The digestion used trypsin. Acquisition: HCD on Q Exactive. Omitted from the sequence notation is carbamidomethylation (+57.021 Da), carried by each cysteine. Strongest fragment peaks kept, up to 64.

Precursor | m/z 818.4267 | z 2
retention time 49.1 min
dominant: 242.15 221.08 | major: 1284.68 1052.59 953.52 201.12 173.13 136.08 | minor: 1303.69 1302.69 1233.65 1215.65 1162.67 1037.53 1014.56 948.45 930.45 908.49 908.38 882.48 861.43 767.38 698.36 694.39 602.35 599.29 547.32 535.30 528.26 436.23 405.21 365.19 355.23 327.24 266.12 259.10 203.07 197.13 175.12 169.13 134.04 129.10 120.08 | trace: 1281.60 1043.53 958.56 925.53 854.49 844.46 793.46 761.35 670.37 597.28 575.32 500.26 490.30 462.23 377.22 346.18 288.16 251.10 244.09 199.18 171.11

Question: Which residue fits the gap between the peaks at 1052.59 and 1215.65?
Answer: Subtraction gives 163.06, which matches the residue mass of tyrosine (Y) (163.06).

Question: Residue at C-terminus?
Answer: Aspartate, symbol D.

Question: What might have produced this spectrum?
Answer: AGLIYGIGHAVYSISD, probability 99%

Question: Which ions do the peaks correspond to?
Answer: 134.04 (y1+), 221.08 (y2+), 1281.60 (y12+), 242.15 (b3+), 355.23 (b4+), 575.32 (b6+), 882.48 (b9+), 953.52 (b10+), 1052.59 (b11+), 1215.65 (b12+), 1302.69 (b13+), 203.07 (y2-H2O+), 1284.68 (b13-H2O+), 327.24 (a4+), 547.32 (a6+), 854.49 (a9+), 925.53 (a10+), 171.11 (int GL), 173.13 (int SI-CO), 201.12 (int SI), 251.10 (int YS), 266.12 (int GHA), 288.16 (int SIS), 365.19 (int GIGH), 136.08 (imm. Y), 1303.69 (b13+ isotope)

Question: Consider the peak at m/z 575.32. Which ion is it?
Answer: m/z 575.32 is labelled b6+, which refers to the first 6 residues (AGLIYG), charge 1+.

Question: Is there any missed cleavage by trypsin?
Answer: No.